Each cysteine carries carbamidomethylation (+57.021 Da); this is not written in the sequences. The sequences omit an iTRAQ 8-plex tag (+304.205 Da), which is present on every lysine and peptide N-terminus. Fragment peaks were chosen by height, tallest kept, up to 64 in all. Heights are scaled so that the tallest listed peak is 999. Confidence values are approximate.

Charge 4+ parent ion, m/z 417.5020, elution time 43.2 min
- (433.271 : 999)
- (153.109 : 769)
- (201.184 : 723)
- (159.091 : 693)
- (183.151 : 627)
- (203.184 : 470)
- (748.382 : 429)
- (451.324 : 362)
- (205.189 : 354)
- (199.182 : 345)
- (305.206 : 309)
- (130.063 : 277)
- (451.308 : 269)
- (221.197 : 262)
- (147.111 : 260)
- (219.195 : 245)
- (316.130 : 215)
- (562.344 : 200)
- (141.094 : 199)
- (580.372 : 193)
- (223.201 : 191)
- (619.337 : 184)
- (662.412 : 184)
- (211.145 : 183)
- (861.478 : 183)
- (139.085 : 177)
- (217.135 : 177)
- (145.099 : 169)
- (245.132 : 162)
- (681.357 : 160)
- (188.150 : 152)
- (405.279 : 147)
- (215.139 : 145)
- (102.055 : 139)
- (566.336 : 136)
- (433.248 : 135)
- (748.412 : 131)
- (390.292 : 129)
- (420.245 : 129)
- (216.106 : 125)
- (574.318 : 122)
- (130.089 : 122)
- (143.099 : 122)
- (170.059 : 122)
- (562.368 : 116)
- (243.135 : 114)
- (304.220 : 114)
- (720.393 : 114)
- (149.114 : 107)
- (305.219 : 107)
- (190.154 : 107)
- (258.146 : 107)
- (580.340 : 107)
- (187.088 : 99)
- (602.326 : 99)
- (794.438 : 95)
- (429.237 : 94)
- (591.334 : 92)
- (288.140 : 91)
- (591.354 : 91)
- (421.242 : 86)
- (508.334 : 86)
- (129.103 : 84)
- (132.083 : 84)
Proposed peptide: QWELLLEK (almost certain, 99%)
Chemical formula: C64[13C]14H127N17[15N]2O20
Monoisotopic mass: 1665.9915 Da
Precursor error: -7.6 ppm
Share of listed intensity explained: 28%
Bond coverage: 5 of 7
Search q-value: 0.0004
Order not fixed by the main ion series: W2-E3
Marked peaks:
E immonium	102.055
W immonium	159.091
a1	405.279
b1	433.271
y5-H2O++	451.308
y1	451.324
y2-H2O	562.344
y2	580.372
a2	591.354
b2-NH3	602.326
a3	720.393
b3	748.382
b4	861.478

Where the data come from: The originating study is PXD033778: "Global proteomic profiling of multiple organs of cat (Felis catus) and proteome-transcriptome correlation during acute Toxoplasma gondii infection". The material is from Felis catus. Conditions of this sample: time: 7 days post-infection. Peptides were produced with trypsin as the protease. MS used: TripleTOF 5600.